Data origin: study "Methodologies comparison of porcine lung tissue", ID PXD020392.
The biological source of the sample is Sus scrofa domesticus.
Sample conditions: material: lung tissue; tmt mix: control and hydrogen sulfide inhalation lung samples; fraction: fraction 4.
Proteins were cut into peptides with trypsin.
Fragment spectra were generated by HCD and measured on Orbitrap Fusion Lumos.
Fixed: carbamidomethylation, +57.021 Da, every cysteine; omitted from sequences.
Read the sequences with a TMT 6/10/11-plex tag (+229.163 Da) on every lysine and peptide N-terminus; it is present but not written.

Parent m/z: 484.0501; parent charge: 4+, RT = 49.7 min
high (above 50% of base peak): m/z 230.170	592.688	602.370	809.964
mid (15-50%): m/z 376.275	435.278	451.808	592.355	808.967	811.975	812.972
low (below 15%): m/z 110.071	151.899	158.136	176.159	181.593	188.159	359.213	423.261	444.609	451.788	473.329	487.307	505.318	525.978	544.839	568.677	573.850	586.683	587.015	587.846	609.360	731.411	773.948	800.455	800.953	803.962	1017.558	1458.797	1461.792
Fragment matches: 376.275 = y1 +K | 505.318 = y2 +E | 602.370 = y3 +P | 731.411 = y4 +E | 544.839 = y5++ +K | 609.360 = y6++ +E | 359.213 = b1 +E | 423.261 = b3++ +KE | 444.609 = b5+++ +KE | 487.307 = y2-H2O | 230.170 = whole tag
Assignment: EKEKEPEK
Conf.: firm
Mods: only the fixed ones | Precursor error: +0.5 ppm | Matched intensity: 35% | Bond coverage: 7 of 7 | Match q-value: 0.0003 | Precursor neutral mass: 1932.171 Da | Order not shown by the fragments: none